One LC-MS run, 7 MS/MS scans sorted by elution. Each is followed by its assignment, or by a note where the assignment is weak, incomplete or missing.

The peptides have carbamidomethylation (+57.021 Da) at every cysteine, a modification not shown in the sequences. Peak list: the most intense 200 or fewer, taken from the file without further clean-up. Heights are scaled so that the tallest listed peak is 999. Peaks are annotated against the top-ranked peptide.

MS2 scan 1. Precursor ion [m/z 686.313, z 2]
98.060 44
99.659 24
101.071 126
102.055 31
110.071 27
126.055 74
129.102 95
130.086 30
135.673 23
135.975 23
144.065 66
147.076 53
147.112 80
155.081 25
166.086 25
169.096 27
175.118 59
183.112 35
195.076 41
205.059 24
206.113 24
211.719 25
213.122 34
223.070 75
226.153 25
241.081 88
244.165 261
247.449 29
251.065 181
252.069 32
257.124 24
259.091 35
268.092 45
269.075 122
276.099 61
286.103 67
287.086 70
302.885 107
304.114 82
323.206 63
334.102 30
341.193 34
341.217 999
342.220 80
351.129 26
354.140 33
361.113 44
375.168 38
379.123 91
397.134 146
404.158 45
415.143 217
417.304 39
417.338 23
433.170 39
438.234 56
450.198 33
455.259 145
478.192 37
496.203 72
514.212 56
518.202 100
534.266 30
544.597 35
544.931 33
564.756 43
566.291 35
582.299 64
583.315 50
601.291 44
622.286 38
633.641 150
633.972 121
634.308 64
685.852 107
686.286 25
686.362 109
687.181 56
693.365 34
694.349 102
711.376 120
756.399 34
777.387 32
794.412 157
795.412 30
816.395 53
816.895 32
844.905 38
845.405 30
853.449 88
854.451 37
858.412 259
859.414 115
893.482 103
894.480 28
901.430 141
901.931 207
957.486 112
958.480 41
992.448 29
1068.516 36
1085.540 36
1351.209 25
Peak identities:
y1+ +K	147.112
y2+ +P	244.165
y3+ +P	341.217
y4+ +N	455.259
y5+ +Q	583.315
y6+ +Q	711.376
y7+ +M(ox)	858.412
y8+ +V	957.486
y9+ +Q	1085.540
b2+ +(ac)-ED	287.086
b3+ +Q	415.143
b4+ +V	514.212
y1-H2O+	129.102
y1-NH3+	130.086
y2-H2O+	226.153
y3-H2O+	323.206
y4-NH3+	438.234
y5-NH3+	566.291
y6-NH3+	694.349
y7-CH4SO+	794.412
y8-CH4SO+	893.482
y9-NH3+	1068.516
b2-H2O+	269.075
b3-H2O+	397.134
b4-H2O+	496.203
a1+	144.065
a2+	259.091
int(QQ)	257.124
int(M(ox)Q)	276.099
int(QVM(ox))	375.168
int(M(ox)QQ)	404.158
int(M(ox)QQN)	518.202
Imm-Q	101.071
Imm-E	102.055
y3+ 13C	342.220
y7-CH4SO+ 13C	795.412
y7+ 13C	859.414
y8-CH4SO+ 13C	894.480
Interpretation: (ac)-EDQVM(ox)QQNPPK
Probability: 75%

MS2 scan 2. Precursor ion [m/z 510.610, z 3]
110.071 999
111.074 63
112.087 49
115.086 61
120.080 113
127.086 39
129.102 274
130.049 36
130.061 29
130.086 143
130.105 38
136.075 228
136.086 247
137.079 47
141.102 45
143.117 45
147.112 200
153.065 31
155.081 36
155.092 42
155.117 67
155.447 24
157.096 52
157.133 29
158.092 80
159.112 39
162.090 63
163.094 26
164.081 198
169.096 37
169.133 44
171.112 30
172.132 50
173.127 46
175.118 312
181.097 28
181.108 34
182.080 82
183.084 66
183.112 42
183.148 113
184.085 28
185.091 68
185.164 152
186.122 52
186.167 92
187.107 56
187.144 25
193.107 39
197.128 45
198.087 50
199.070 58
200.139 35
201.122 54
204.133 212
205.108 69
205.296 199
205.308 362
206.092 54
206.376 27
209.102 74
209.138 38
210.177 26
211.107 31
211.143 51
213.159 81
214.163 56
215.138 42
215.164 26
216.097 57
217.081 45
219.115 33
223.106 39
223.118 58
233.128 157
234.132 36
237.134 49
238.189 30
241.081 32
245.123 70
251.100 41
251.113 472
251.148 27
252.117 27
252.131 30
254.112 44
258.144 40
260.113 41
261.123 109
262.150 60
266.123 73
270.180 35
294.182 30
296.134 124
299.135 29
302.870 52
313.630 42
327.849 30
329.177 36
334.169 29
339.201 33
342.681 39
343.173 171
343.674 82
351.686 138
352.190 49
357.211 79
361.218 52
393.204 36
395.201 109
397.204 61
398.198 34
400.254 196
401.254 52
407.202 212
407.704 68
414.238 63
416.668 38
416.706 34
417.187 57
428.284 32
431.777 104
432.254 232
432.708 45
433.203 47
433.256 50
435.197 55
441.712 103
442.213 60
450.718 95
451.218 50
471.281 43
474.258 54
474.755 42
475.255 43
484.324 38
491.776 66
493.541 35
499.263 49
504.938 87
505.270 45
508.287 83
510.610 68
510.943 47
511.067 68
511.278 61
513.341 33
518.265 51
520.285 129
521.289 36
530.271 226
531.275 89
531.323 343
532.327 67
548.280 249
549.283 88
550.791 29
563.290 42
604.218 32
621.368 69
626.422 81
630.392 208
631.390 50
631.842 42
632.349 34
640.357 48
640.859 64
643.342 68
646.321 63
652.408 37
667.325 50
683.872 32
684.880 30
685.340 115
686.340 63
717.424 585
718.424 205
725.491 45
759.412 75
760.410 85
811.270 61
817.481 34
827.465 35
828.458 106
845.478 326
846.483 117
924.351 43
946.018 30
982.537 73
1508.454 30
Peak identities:
y1+ +R	175.118
y2+ +S	262.150
y3+ +V	361.218
y4+ +A	432.254
y5+ +V	531.323
y6+ +V	630.392
y7+ +S	717.424
y8+ +Q	845.478
y9+ +H	982.537
y9++	491.776
y12++ +PSI	640.357
y13++ +S	683.872
b1+ +(+26)-H	164.081
b2+ +S	251.113
b4+ +PS	435.197
b5+ +I	548.280
b6+ +H	685.340
b6++	343.173
b7++ +Q	407.202
b8++ +S	450.718
y1-NH3+	158.092
y2-NH3+	245.123
y8-H2O+	827.465
y8-NH3+	828.458
y12-NH3++	631.842
b4-H2O+	417.187
b5-H2O+	530.271
b6-H2O+	667.325
b6-H2O++	334.169
b7-H2O++	398.198
b8-H2O++	441.712
a1+	136.086
a2+	223.118
a5+	520.285
parent-NH3+++	504.938
parent+++	510.610
int(VA-CO)	143.117
int(SP-CO)	157.096
int(SV-CO)	159.112
int(SV-H2O)	169.096
int(VA)	171.112
int(SI-CO)	173.127
int(SI-H2O)	183.112
int(SP)	185.091
int(SV)	187.107
int(QS-H2O)	198.087
int(SI)	201.122
int(QS)	216.097
int(IH)	251.148
int(AVS)	258.144
int(HQ)	266.123
int(VVA)	270.180
int(SVVA)	357.211
int(PSIHQ)	563.290
Imm-H	110.071
Imm-R-NH3	112.087
Imm-H 13C	111.074
b2+ 13C	252.117
b6++ 13C	343.674
b7++ 13C	407.704
y4+ 13C	433.256
b8-H2O++ 13C	442.213
b8++ 13C	451.218
parent-NH3+++ 13C	505.270
parent+++ 13C	510.943
parent+++ 13C2	511.278
a5+ 13C	521.289
b5-H2O+ 13C	531.275
y5+ 13C	532.327
b5+ 13C	549.283
y6+ 13C	631.390
y12-NH3++ 13C	632.349
y12++ 13C	640.859
b6+ 13C	686.340
y7+ 13C	718.424
y8+ 13C	846.483
Interpretation: (+26)-HSPSIHQSVVAVSR
Probability: 85%

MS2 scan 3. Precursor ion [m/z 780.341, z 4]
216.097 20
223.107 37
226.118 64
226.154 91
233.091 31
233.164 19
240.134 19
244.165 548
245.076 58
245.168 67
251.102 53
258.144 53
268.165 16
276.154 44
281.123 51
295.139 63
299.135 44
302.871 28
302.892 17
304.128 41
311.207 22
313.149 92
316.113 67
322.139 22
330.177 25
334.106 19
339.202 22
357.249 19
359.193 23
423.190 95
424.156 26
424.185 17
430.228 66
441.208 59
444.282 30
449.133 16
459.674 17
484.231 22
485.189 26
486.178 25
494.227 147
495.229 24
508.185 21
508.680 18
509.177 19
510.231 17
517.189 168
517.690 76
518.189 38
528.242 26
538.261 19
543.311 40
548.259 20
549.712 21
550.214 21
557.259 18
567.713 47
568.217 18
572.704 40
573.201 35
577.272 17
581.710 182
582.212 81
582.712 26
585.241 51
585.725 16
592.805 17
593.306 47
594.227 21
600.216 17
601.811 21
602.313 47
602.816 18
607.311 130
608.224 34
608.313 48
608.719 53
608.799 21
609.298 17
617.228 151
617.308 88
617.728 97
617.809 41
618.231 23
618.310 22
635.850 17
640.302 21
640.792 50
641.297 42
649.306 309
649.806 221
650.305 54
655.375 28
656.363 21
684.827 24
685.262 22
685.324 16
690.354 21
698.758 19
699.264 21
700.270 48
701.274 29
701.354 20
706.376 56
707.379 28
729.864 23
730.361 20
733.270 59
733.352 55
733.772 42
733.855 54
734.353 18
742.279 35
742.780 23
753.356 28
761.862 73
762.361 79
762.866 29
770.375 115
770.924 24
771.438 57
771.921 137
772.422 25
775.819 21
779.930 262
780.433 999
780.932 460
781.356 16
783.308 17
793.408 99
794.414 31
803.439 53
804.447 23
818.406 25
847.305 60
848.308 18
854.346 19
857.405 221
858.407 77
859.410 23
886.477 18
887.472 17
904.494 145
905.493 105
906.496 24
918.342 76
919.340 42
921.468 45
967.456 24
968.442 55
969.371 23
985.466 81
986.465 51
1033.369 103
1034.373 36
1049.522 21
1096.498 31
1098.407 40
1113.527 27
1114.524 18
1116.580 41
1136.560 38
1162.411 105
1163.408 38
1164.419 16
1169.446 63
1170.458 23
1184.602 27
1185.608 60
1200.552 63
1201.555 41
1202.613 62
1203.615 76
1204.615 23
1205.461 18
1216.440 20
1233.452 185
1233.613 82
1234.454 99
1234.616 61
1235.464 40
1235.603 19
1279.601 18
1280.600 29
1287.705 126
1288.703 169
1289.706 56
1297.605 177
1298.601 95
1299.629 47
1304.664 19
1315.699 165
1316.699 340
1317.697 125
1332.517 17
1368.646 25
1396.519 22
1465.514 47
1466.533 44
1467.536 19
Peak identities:
y2+ +EK	276.154
y3+ +M(ox)	423.190
y4+ +A	494.227
y5+ +L	607.311
y6+ +Y	770.375
y7+ +S	857.405
y8+ +Q	985.466
y9+ +Q	1113.527
y9++	557.259
y10+ +S	1200.552
y11+ +P	1297.605
y11++	649.306
y12+ +A	1368.646
y12++	684.827
y13++ +P	733.352
y14++ +G	761.862
y15++ +I	818.406
b7+	847.305
b7++	424.156
b8+ +A	918.342
b8++	459.674
b9+ +D	1033.369
b9++	517.189
b10+ +E	1162.411
b10++	581.710
b11+ +A	1233.452
b11++	617.228
b12+ +Y	1396.519
b12++	698.758
b13++ +S	742.279
y2-H2O+	258.144
y3-CH4SO+	359.193
y4-CH4SO+	430.228
y5-CH4SO+	543.311
y6-CH4SO+	706.376
y7-CH4SO+	793.408
y8-CH4SO+	921.468
y8-H2O+	967.456
y8-NH3+	968.442
y8-H2O++	484.231
y9-CH4SO+	1049.522
y9-NH3+	1096.498
y9-H2O++	548.259
y10-CH4SO+	1136.560
y11-CH4SO+	1233.613
y11-H2O+	1279.601
y11-CH4SO++	617.308
y11-H2O++	640.302
y11-NH3++	640.792
y13-CH4SO++	701.354
y14-CH4SO++	729.864
b9-H2O++	508.185
b9-NH3++	508.680
b10-H2O++	572.704
b11-H2O++	608.224
b11-NH3++	608.719
b13-H2O++	733.270
a11+	1205.461
int(SQ)	216.097
int(YS-CO)	223.107
int(GPA)	226.118
int(YS-H2O)	233.091
int(DE)	245.076
int(YS)	251.102
int(IGP)	268.165
int(PSQ-H2O)	295.139
int(AYS-H2O)	304.128
int(PSQ)	313.149
int(ADE)	316.113
int(AYS)	322.139
int(IGPA)	339.202
int(PSQQ)	441.208
int(YLAM(ox))	495.229
int(PSQQS)	528.242
int(PAPSQQ)	609.298
b9-NH3++ 13C	509.177
b9++ 13C	517.690
b9++ 13C2	518.189
b10-H2O++ 13C	573.201
b10++ 13C	582.212
b10++ 13C2	582.712
y5+ 13C	608.313
b11++ 13C	617.728
y11-CH4SO++ 13C	617.809
b11++ 13C2	618.231
y11-CH4SO++ 13C2	618.310
y11-NH3++ 13C	641.297
y11++ 13C	649.806
y11++ 13C2	650.305
y12++ 13C	685.324
b12++ 13C	699.264
y6-CH4SO+ 13C	707.379
y14-CH4SO++ 13C	730.361
b13-H2O++ 13C	733.772
y13++ 13C	733.855
y13++ 13C2	734.353
b13++ 13C	742.780
y14++ 13C	762.361
y14++ 13C2	762.866
y7-CH4SO+ 13C	794.414
b7+ 13C	848.308
y7+ 13C	858.407
y7+ 13C2	859.410
b8+ 13C	919.340
y8+ 13C	986.465
b9+ 13C	1034.373
y9+ 13C	1114.524
b10+ 13C	1163.408
b10+ 13C2	1164.419
y10+ 13C	1201.555
b11+ 13C	1234.454
y11-CH4SO+ 13C	1234.616
b11+ 13C2	1235.464
y11+ 13C	1298.601
Interpretation: NSMHVDM(diox)ADEAYSIGPAPSQQSYLAM(ox)EK
Probability: 50%
Could also be: NSM(diox)HVDMADEAYSIGPAPSQQSYLAM(ox)EK (35%)

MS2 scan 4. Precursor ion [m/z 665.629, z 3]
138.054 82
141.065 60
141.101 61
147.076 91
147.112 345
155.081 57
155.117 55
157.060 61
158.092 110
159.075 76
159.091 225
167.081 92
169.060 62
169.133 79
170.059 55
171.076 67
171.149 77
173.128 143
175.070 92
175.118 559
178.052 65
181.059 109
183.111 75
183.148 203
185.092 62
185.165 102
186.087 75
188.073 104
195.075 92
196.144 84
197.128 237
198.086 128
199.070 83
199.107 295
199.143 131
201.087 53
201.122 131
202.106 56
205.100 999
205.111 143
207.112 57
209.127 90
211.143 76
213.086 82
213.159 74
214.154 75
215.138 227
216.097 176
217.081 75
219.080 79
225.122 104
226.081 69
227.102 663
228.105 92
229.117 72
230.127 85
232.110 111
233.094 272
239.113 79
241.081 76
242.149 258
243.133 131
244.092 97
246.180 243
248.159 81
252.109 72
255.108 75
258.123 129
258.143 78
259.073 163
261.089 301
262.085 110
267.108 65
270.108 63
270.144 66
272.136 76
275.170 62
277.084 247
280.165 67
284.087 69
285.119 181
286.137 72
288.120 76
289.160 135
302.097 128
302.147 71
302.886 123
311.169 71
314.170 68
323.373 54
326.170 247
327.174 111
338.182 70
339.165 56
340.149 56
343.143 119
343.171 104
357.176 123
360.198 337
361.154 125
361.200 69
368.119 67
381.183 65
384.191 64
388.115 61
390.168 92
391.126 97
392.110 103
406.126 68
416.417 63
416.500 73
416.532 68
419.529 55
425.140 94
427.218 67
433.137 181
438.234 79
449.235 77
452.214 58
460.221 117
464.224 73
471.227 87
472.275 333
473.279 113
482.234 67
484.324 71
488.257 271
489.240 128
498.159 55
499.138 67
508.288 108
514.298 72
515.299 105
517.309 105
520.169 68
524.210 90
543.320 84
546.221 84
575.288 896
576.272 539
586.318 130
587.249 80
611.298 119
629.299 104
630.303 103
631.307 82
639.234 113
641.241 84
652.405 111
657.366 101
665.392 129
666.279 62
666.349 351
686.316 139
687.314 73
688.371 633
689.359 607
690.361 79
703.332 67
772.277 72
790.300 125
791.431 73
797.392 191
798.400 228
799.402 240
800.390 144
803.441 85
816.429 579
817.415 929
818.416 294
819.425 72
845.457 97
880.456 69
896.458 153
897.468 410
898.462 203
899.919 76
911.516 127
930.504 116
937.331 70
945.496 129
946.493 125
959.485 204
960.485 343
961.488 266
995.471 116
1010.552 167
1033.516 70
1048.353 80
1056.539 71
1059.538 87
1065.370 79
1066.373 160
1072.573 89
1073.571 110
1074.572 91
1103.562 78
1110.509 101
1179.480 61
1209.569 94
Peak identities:
y1+ +R	175.118
y2+ +N	289.160
y3+ +A	360.198
y4+ +Q(deam)	489.240
y5+ +S	576.272
y6+ +L	689.359
y7+ +Q	817.415
y8+ +I	930.504
y9+ +E	1059.538
b2+ +ME	261.089
b4+ +GD	433.137
b5+ +L	546.221
y1-NH3+	158.092
y2-NH3+	272.136
y3-NH3+	343.171
y4-H2O+	471.227
y7-H2O+	799.402
y7-NH3+	800.390
b7-NH3+	772.277
b9-NH3+	1048.353
a2+	233.094
int(SQ(deam)A-H2O)	270.108
int(EGD-H2O)	284.087
int(GDL)	286.137
int(SQ(deam)A)	288.120
int(EGD)	302.097
int(LNE-H2O)	339.165
int(LNE)	357.176
int(EM(ox)E-H2O)	388.115
int(M(ox)EI)	390.168
int(NEM(ox))	391.126
int(EM(ox)E)	406.126
int(NEM(ox)E)	520.169
y3+ 13C	361.200
y6+ 13C	690.361
y7+ 13C	818.416
y7+ 13C2	819.425
Interpretation: MEGDLNEM(ox)EIQLSQ(deam)ANR
Probability: 55%
Could also be: MEGDLNEM(ox)EIQ(deam)LSQANR (40%)

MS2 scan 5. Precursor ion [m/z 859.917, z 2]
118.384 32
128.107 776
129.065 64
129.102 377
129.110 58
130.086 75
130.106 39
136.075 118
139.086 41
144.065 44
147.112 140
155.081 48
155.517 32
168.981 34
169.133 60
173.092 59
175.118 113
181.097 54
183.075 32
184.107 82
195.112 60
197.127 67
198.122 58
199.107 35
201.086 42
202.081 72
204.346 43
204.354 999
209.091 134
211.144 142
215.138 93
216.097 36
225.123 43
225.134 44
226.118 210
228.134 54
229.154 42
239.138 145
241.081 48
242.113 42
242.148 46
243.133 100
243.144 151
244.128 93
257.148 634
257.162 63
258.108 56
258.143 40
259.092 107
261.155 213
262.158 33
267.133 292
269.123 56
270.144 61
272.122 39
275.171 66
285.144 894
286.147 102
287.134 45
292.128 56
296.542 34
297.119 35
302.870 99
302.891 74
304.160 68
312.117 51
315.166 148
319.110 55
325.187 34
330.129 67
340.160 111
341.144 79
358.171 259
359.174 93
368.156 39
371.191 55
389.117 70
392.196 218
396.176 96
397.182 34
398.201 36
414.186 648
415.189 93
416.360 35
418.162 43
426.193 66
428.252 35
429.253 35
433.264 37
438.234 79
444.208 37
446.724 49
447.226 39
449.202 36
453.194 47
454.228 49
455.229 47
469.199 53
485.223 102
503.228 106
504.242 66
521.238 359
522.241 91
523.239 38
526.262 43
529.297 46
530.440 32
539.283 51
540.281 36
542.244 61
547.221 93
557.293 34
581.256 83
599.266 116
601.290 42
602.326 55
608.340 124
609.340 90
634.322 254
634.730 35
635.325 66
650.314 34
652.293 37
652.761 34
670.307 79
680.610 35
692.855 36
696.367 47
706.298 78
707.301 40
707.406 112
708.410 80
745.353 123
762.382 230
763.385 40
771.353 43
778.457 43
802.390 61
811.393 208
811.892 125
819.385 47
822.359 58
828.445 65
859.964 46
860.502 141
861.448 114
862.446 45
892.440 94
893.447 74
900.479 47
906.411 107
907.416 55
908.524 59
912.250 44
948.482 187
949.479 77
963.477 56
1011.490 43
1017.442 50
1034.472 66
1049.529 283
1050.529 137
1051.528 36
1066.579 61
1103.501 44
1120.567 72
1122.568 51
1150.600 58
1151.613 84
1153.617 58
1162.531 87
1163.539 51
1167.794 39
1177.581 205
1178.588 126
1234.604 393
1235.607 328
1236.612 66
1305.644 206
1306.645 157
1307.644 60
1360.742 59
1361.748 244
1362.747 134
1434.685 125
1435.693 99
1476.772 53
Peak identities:
y1+ +K	147.112
y2+ +N	261.155
y3+ +M	392.196
y4+ +E	521.238
y5+ +I	634.322
y6+ +Q	762.382
y8+ +SV	948.482
y9+ +T	1049.529
y10+ +A	1120.567
y11+ +G	1177.581
y12+ +G	1234.604
y13+ +A	1305.644
y14+ +E	1434.685
b2+ +(ac)-LE	285.144
b3+ +E	414.186
b4+ +A	485.223
b5+ +G	542.244
b6+ +G	599.266
b7+ +A	670.307
b8+ +T	771.353
y1-H2O+	129.102
y1-NH3+	130.086
y2-H2O+	243.144
y2-NH3+	244.128
y4-H2O+	503.228
y6-NH3+	745.353
b2-H2O+	267.133
b3-H2O+	396.176
b6-H2O+	581.256
b7-H2O+	652.293
a1+	128.107
a2+	257.148
int(AG)	129.065
int(AT-H2O)	155.081
int(AT)	173.092
int(EA-H2O)	183.075
int(EA)	201.086
int(IE-CO)	215.138
int(IE-H2O)	225.123
int(VQ)	228.134
int(EE-H2O)	241.081
int(QI)	242.148
int(IE)	243.133
int(EAG)	258.108
int(EE)	259.092
int(GGAT)	287.134
int(EEA-H2O)	312.117
int(SVQ)	315.166
int(EEA)	330.129
int(QIE)	371.191
int(SVQI)	428.252
a1+ 13C	129.110
y1-H2O+ 13C	130.106
y2+ 13C	262.158
b2+ 13C	286.147
b3-H2O+ 13C	397.182
b3+ 13C	415.189
y4+ 13C	522.241
y4+ 13C2	523.239
y5+ 13C	635.325
y6+ 13C	763.385
y8+ 13C	949.479
y9+ 13C	1050.529
y9+ 13C2	1051.528
y11+ 13C	1178.588
y12+ 13C	1235.607
y12+ 13C2	1236.612
y13+ 13C	1306.645
y13+ 13C2	1307.644
y14+ 13C	1435.693
Interpretation: (ac)-LEEAGGATSVQIEMNK
Probability: 65%

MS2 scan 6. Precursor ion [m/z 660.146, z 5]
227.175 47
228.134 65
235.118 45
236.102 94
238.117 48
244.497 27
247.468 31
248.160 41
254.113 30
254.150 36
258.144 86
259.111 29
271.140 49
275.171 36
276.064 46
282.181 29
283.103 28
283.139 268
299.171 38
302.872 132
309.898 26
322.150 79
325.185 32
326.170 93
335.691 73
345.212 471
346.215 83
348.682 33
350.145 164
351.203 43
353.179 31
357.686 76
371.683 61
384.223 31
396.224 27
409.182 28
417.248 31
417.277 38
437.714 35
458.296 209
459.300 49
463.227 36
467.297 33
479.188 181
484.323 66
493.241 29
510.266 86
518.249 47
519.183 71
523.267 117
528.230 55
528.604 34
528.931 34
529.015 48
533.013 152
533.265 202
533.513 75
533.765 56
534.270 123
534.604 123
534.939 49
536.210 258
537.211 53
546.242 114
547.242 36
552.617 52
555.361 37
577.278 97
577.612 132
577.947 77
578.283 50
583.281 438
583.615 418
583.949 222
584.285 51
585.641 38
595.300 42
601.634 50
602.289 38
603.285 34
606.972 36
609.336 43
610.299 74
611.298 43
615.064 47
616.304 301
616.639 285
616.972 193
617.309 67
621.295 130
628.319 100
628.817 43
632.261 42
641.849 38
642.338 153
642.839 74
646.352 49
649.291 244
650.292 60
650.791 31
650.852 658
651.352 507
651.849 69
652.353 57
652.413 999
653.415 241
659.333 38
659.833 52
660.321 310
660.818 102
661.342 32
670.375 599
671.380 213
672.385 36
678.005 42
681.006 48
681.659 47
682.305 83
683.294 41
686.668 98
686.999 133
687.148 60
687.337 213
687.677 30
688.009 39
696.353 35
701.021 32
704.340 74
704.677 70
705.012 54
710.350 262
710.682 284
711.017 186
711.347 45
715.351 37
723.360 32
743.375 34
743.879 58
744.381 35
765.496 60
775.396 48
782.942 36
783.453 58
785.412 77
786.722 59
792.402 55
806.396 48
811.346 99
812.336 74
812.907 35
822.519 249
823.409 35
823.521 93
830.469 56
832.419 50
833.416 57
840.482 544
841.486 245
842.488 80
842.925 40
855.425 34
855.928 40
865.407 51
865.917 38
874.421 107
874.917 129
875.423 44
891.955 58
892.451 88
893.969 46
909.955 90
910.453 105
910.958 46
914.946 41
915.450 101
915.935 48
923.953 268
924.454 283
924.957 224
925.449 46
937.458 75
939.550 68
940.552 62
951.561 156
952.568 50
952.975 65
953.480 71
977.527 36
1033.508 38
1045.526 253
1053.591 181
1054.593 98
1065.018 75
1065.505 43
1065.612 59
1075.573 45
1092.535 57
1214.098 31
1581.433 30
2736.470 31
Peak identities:
y2+ +TK	248.160
y3+ +P	345.212
y4+ +L	458.296
y6+ +PD	670.375
y6++	335.691
y7+ +L	783.453
y8+ +G	840.482
y9+ +V	939.550
y10+ +N	1053.591
b3+ +HSP	322.150
b4+ +S	409.182
b5+ +H	546.242
b7++ +PV	371.683
b14++	743.879
b16++ +NM(ox)	874.421
b16+++	583.281
b17++ +V	923.953
b17+++	616.304
b19+++ +PN	686.668
b20++ +A	1065.018
b20+++	710.350
b5-H2O+	528.230
b16-H2O++	865.407
b17-H2O++	914.946
a5+	518.249
int(PVG)	254.150
int(NVG)	271.140
int(PNA)	283.139
int(NAL)	299.171
int(LPD)	326.170
int(PVGP)	351.203
int(LNVG)	384.223
int(PNAL)	396.224
int(PHLD)	463.227
int(PNALN)	510.266
int(PNALNV)	609.336
y3+ 13C	346.215
y4+ 13C	459.300
b5+ 13C	547.242
b16+++ 13C	583.615
b16+++ 13C2	583.949
b16+++ 13C3	584.285
b17+++ 13C	616.639
b17+++ 13C2	616.972
b17+++ 13C3	617.309
y6+ 13C	671.380
y6+ 13C2	672.385
b19+++ 13C	686.999
b19+++ 13C2	687.337
b19+++ 13C3	687.677
b20+++ 13C	710.682
b20+++ 13C2	711.017
b20+++ 13C3	711.347
b14++ 13C	744.381
y8+ 13C	841.486
y8+ 13C2	842.488
b16++ 13C	874.917
b16++ 13C2	875.423
b17-H2O++ 13C	915.450
b17++ 13C	924.454
b17++ 13C2	924.957
y9+ 13C	940.552
y10+ 13C	1054.593
Interpretation: HSPSHPVGPKPHLDNM(ox)VPNALNVGLPDLPTK as its M+2 isotope
Probability: 90%

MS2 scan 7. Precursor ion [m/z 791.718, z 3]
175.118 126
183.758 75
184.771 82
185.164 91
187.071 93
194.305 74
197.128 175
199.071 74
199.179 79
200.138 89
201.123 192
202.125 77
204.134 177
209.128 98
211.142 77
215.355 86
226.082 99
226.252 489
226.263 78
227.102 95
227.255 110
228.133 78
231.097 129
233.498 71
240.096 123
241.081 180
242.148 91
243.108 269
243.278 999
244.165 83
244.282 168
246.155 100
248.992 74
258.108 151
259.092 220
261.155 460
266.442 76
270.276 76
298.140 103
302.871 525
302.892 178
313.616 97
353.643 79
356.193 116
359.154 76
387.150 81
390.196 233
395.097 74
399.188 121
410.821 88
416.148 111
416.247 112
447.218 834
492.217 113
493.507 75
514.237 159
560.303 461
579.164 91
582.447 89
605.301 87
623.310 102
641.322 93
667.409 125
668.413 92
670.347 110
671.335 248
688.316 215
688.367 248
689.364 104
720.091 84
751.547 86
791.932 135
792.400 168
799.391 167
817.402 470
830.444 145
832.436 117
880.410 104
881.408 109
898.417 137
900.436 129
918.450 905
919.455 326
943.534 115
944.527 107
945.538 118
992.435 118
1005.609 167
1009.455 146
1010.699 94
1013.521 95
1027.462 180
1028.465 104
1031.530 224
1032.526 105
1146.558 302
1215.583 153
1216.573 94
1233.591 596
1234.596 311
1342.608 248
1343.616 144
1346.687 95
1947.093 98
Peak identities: no ion series assigned
Interpretation: unassigned

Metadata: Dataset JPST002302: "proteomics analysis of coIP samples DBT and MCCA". Sample organism: Mus musculus. Sample details: genotype: wild type; treatment: anti-MCCA antibody pull-down. Enzyme: trypsin. Run on Q Exactive, fragmented with HCD.